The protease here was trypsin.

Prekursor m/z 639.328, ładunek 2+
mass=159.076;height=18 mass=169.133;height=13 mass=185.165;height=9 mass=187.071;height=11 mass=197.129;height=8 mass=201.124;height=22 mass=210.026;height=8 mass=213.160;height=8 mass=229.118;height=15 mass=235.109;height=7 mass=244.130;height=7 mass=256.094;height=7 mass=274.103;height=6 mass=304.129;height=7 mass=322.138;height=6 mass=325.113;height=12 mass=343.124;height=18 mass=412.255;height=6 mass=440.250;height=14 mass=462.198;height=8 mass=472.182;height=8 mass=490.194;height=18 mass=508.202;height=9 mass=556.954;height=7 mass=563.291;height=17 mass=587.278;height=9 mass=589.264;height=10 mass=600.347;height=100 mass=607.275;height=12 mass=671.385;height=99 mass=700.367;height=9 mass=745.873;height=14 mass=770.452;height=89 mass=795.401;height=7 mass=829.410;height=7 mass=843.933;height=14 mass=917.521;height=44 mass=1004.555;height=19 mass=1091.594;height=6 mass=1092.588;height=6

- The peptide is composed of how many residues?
  12 residues.

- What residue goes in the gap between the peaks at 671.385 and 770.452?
  Peak-to-peak difference 99.067; matches valine (V), residue mass 99.068.

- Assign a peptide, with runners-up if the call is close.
  1) DASSFVAPLTNR [0.99]

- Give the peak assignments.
  159.076 -> a2; 187.071 -> b2; 235.109 -> int. SF; 256.094 -> b3-H2O; 274.103 -> b3; 304.129 -> int. SSF-H2O; 322.138 -> int. SSF; 343.124 -> b4-H2O; 490.194 -> b5-H2O; 508.202 -> b5; 589.264 -> b6-H2O; 600.347 -> y5; 607.275 -> b6; 671.385 -> y6; 770.452 -> y7; 917.521 -> y8; 1004.555 -> y9; 1091.594 -> y10; 1092.588 -> y10 13C

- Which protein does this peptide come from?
  DNA-binding response regulator, LuxR family (cbdbA1301, A0A916KMZ4), residues 155 to 166.